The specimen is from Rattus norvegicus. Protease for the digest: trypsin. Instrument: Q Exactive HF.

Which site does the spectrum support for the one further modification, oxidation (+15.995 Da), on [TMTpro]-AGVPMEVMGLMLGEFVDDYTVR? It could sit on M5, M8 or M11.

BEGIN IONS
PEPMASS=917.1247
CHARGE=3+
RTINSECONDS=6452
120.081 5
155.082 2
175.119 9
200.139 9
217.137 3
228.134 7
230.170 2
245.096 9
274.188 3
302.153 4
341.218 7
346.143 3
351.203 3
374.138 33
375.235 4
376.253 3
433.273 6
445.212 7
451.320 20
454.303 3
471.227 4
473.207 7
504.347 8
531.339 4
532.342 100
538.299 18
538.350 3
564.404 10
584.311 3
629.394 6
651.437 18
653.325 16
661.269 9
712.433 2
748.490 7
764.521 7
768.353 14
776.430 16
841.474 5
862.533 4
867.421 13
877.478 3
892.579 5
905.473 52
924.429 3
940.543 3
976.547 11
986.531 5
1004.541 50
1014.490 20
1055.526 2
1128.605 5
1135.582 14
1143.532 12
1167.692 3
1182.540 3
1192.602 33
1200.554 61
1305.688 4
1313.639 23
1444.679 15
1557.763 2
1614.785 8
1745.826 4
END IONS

[TMTpro]-AGVPM[Oxidation]EVMGLMLGEFVDDYTVR, modified at M5. The fragment evidence, b(5) at 776.430, b(6) at 905.473 and b(7) at 1004.541, agrees with M5 but not with M8. M5 accounts for b(6) at 905.473, b(7) at 1004.541 and b(9) at 1192.602, which M11 cannot do.

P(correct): 99%
Assignments:
b(3) 532.34
y(10) 1200.55
b(6) 905.47
b(7) 1004.54
int(PM[Oxidation]E) 374.14
b(9) 1192.60
y(11) 1313.64
y(8) 1014.49
y(4) 538.30
y(5) 653.33
b(5) 776.43
y(12) 1444.68
y(6) 768.35
b(8) 1135.58
y(7) 867.42
y(9) 1143.53
a(7) 976.55
y(1) 175.12
int(PM[Oxidation]EVMG) 661.27
int(PM[Oxidation]) 245.10
a(3) 504.35
y(14) 1614.79
int(VPM[Oxidation]E) 473.21
b(2) 433.27
b(4) 629.39
F immonium 120.08
b(9)-CH4SO 1128.61
b(6)-CH4SO 841.47
b(7)-H2O 986.53
int(MGL) 302.15
y(15) 1745.83
b(10) 1305.69
y(3) 375.24
y(10)-H2O 1182.54
b(7)-CH4SO 940.54
a(6) 877.48
y(2) 274.19
b(1) 376.25
y(13) 1557.76
b(5)-CH4SO 712.43